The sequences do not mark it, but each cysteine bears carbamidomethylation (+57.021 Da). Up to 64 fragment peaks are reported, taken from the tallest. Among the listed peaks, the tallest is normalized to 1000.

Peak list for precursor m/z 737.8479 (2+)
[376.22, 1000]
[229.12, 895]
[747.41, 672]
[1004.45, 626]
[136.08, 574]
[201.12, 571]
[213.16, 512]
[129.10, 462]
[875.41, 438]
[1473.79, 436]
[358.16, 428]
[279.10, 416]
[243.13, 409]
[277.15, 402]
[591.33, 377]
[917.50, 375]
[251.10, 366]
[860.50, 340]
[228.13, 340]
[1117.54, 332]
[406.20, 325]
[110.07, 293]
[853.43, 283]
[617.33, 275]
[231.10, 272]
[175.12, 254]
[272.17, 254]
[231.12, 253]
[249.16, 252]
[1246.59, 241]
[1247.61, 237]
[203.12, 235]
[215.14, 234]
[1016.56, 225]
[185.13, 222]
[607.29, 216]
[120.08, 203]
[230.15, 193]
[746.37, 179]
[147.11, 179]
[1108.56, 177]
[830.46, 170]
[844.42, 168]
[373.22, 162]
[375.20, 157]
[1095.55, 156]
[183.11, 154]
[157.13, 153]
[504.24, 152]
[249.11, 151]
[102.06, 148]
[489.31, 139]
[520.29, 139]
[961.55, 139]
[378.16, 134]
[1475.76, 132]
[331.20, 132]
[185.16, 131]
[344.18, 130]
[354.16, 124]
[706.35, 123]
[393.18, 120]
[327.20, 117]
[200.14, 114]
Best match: VEELEEELEAER 99%
Chemical formula: C61H99N15O27
Theoretical neutral mass: 1473.6835 Da
Matched intensity: 26%
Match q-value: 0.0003
Source protein: Myosin motor domain-containing protein (NEMVEDRAFT_v1g60683, A7RUF8)
Taxon: Nematostella vectensis
Measured neutral mass: 1473.681 Da
Residues whose order the peaks leave open: V1-E2, A10-E11
Labelled peaks: 175.12 is y1 +R, 375.20 is y3 +AE, 504.24 is y4 +E, 617.33 is y5 +L, 746.37 is y6 +E, 875.41 is y7 +E, 1004.45 is y8 +E, 1117.54 is y9 +L, 1246.59 is y10 +E, 229.12 is b2 +VE, 358.16 is b3 +E, 201.12 is a2, 102.06 is imm. E

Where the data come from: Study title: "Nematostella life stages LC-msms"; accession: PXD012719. Taxonomy: Nematostella vectensis. Proteolytic enzyme: trypsin. Acquired on Q Exactive. Peaks come from MaxQuant's processed lists, in which most multiply charged fragments are given as 1+.